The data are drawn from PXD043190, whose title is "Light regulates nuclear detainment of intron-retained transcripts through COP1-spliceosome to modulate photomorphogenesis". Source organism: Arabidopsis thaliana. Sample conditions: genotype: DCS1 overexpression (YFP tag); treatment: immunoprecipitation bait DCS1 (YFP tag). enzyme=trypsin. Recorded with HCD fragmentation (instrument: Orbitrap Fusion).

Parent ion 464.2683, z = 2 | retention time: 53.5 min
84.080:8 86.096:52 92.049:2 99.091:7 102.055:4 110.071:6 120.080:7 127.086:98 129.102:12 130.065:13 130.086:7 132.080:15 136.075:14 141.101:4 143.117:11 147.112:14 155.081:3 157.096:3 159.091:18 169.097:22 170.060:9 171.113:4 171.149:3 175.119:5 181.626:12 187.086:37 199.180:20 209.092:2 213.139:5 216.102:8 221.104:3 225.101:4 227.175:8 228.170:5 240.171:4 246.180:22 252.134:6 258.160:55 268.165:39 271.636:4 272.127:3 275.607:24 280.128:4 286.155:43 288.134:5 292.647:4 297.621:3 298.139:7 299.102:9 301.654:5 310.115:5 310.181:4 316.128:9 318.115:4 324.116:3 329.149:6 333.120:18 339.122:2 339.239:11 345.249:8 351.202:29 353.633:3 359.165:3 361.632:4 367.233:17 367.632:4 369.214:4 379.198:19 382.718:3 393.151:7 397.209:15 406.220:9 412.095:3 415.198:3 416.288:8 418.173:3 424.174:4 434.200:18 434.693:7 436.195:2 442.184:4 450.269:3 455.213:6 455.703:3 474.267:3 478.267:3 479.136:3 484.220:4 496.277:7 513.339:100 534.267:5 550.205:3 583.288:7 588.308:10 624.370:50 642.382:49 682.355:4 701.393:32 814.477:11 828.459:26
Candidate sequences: {"VWEPAVVK": "very strong"}
PTMs: none; Chemical formula: C45H70N10O11; Error: -0.5 ppm; Explained intensity: 43%; Backbone bonds with an ion: 7 of 7; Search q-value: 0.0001; Protein: T-complex protein 1 subunit eta (CCT7, Q9SF16); Termini: one end was not made by the enzyme; Order not shown by the fragments: none
Annotated peaks: y1 (147.112); y2 (246.180); y3 (345.249); y4 (416.288); y5 (513.339); y6 (642.382); y7 (828.459); b2 (286.155); b3 (415.198); b5 (583.288); b6 (682.355); y1-H2O (129.102); y1-NH3 (130.086); y2-H2O (228.170); y6-H2O (624.370); y7-NH3(2+) (406.220); a2 (258.160); internal-PAV (268.165); internal-EPA-H2O (280.128); internal-EPA (298.139); internal-PAVV (367.233); internal-EPAV (397.209); internal-WEPA (484.220); imm. K-NH3 (84.080); imm. E (102.055); imm. W (159.091)